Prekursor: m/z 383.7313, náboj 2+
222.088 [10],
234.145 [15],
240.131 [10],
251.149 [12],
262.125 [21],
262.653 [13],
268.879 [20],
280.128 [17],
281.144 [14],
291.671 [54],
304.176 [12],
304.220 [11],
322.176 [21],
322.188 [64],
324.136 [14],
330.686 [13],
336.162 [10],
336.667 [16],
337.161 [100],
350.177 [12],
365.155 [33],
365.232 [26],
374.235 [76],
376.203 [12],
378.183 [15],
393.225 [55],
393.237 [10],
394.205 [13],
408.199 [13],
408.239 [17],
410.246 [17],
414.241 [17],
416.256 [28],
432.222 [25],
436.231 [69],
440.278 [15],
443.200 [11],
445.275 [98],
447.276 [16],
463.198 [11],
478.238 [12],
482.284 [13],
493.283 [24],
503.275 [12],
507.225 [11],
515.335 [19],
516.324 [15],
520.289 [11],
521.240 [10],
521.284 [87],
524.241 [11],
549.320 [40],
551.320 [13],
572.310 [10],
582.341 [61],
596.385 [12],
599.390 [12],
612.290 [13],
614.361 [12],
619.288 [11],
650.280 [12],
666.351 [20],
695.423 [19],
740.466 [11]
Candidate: ALHAAGVK
Confidence: near certain, 99%
Also possible: none
Modified residues: none | Formula: C34H59N11O9 | Monoisotopic mass: 765.4497 Da | Cleavages seen: 5 of 7 | From protein: GPH-family phosphatase (CCNA_01715, A0A0H3C789) | Organism: Caulobacter vibrioides | Measured neutral mass: 765.448 Da | Order not fixed by the main ion series: A5-G6, V7-K8
Fragment matches: 291.67 -> y6++, 304.18 -> b3-H2O, 322.19 -> b3, 337.16 -> internal HAAG, 365.23 -> a4, 374.24 -> y4, 393.23 -> b4, 445.28 -> y5, 503.28 -> b6-H2O, 521.28 -> b6, 582.34 -> y6, 695.42 -> y7

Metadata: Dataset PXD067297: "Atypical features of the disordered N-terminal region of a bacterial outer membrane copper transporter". This one is from Caulobacter vibrioides NA1000. Experimental condition: strain: NA1000; medium: PYE. The digestion used trypsin. Instrument used: timsTOF Pro.